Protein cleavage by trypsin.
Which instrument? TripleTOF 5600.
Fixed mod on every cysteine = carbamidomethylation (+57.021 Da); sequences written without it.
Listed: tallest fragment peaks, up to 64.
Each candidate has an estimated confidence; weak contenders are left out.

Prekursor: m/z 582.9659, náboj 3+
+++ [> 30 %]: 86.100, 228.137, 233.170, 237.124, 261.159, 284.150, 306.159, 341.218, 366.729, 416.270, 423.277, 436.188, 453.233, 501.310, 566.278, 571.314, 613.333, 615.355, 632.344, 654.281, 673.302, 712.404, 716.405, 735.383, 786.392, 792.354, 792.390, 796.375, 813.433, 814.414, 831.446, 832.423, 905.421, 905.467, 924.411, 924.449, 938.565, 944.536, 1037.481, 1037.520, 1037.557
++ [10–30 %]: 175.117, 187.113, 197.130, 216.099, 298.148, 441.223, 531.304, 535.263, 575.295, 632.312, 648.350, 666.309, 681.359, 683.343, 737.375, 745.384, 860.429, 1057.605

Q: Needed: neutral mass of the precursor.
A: 1745.876 Da, i.e. (m/z − 1.00728) × 3.

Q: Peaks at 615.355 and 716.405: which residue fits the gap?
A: Observed 101.050, residue mass 101.048, matched to threonine (T).

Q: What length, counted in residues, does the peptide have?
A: It contains 15 residues.

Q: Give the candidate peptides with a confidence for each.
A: QSNCVTLLDTNQVVR
Estimated probability: 0.99

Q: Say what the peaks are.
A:
m/z 175.117: y1
m/z 216.099: b2
m/z 501.310: y4
m/z 571.314: y10-17^2
m/z 615.355: y5
m/z 716.405: y6
m/z 813.433: y7-18
m/z 814.414: y7-17
m/z 831.446: y7
m/z 1057.605: y9

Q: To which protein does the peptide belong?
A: von Willebrand factor A domain-containing protein 8 (VWA8, A3KMH1), residues 1413 to 1427.

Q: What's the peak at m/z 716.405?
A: m/z 716.405 corresponds to y6, i.e. the last 6 residues (TNQVVR), charge 1+.